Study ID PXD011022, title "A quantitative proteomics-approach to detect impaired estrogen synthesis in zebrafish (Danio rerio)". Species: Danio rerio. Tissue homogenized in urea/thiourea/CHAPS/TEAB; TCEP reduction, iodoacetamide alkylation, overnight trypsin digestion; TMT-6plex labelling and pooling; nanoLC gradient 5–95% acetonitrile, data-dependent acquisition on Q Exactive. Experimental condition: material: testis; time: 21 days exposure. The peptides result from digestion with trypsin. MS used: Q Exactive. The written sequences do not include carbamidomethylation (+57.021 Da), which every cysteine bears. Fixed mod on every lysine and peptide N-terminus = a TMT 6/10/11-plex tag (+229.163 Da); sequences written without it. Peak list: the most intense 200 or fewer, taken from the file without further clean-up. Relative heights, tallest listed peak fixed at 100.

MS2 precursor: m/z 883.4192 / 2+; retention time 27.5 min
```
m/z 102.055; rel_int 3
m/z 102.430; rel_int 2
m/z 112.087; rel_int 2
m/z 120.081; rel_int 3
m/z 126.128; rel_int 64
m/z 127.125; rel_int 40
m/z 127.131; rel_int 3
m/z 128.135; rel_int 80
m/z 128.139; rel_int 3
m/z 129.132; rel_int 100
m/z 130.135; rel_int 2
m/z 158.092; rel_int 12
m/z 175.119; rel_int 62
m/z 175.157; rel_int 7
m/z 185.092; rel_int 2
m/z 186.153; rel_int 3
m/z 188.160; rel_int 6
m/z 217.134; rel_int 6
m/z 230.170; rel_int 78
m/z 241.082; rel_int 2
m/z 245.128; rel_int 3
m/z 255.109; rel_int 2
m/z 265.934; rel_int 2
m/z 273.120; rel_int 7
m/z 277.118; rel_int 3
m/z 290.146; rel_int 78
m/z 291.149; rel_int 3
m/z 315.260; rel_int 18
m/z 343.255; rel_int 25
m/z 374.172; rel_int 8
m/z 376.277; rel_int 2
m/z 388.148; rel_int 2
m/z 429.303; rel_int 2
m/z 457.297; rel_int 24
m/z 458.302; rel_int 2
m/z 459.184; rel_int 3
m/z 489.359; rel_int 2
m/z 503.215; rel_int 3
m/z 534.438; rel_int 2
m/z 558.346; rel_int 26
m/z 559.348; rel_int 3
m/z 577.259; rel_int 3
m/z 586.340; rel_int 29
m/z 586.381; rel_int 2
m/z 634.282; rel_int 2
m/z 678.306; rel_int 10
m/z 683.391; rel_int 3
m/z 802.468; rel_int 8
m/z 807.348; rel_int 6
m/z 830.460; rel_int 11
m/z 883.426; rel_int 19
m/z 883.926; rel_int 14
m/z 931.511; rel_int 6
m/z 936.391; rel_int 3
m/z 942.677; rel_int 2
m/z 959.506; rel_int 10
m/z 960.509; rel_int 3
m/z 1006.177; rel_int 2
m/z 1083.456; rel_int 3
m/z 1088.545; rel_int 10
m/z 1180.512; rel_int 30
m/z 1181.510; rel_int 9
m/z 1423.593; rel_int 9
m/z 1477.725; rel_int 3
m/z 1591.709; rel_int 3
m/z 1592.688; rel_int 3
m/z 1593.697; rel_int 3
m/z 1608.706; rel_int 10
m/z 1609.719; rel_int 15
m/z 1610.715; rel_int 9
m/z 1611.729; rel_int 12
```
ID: LNEPFEETTADDR (prob. 99%)
Mods: only the fixed ones; Monoisotopic mass: 1764.8369 Da; Precursor error: -7.4 ppm; Matched intensity: 90%; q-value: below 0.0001; From protein: Fatty acid binding protein 11a (fabp4a, Q66I80); Position in protein: 68-80; Residues whose order the peaks leave open: T9-D11
Annotated peaks: 175.119 [y1+], 290.146 [y2+], 577.259 [y5+], 678.306 [y6+], 807.348 [y7+], 936.391 [y8+], 1083.456 [y9+], 1180.512 [y10+], 1423.593 [y12+], 343.255 [b1+], 457.297 [b2+], 586.340 [b3+], 683.391 [b4+], 830.460 [b5+], 959.506 [b6+], 1088.545 [b7+], 158.092 [y1-NH3+], 273.120 [y2-NH3+], 388.148 [y3-NH3+], 459.184 [y4-NH3+], 315.260 [a1+], 429.303 [a2+], 558.346 [a3+], 802.468 [a5+], 931.511 [a6+], 883.426 [parent++], 217.134 [internal-PF-CO], 245.128 [internal-PF], 277.118 [internal-FE], 374.172 [internal-EPF], 503.215 [internal-EPFE], 102.055 [imm(E)], 112.087 [imm(R-NH3)], 120.081 [imm(F)], 230.170 [whole tag], 126.128 [reporter], 127.125 [reporter], 127.131 [reporter], 128.135 [reporter], 128.139 [reporter], 129.132 [reporter], 130.135 [reporter], 291.149 [y2+ 13C], 458.302 [b2+ 13C], 559.348 [a3+ 13C], 883.926 [parent++ 13C], 960.509 [b6+ 13C], 1181.510 [y10+ 13C]